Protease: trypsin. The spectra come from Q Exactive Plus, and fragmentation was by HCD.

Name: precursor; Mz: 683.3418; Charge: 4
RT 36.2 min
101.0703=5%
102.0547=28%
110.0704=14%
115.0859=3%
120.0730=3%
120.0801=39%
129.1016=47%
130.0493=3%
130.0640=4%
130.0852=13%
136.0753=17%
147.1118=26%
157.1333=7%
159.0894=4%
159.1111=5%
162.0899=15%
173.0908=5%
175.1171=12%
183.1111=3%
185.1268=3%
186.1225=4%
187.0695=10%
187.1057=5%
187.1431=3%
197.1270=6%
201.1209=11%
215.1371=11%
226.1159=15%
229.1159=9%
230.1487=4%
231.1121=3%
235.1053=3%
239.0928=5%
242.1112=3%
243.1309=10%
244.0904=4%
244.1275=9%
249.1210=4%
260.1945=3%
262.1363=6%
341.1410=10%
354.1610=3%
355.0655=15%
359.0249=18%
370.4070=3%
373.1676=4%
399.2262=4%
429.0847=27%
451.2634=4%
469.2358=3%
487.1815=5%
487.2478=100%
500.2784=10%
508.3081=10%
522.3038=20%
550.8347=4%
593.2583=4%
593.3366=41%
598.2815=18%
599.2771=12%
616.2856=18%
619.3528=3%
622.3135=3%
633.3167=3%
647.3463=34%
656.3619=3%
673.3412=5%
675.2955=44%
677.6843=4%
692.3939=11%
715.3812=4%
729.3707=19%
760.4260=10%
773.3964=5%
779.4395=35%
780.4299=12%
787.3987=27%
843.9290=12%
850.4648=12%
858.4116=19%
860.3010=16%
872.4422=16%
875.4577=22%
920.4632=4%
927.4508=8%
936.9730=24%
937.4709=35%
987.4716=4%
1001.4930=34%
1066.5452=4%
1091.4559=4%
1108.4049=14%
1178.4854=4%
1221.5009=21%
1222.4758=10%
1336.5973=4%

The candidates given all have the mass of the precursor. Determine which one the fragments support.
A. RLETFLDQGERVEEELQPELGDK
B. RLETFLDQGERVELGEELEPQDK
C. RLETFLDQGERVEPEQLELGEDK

(B)
Count the b and y ions that match: 8 for A, 18 for B and 8 for C.

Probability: 90%
Fragment ions: 101.0703: immonium Q; 102.0547: immonium E; 120.0801: immonium F; 129.1016: y1-H2O; 130.0852: y1-NH3; 147.1118: y1; 187.0695: int. GE; 201.1209: int. LD-CO; 215.1371: int. LE-CO; 226.1159: int. PQ; 229.1159: int. LD; 231.1121: int. TF-H2O; 243.1309: int. LE; 244.0904: int. DQ; 244.1275: y4 2+; 249.1210: int. TF; 262.1363: y2; 341.1410: int. PQD; 373.1676: y3-NH3; 399.2262: b3; 469.2358: y4-H2O; 487.2478: y4; 500.2784: b4; 598.2815: y5-H2O; 616.2856: y5; 619.3528: a5; 647.3463: b5; 673.3412: b11 2+; 729.3707: y6; 760.4260: b6; 787.3987: b13 2+; 843.9290: b14 2+; 858.4116: y7; 872.4422: b15 2+; 875.4577: b7; 936.9730: b16 2+; 937.4709: b16 2+ M+1; 987.4716: y8; 1001.4930: b17 2+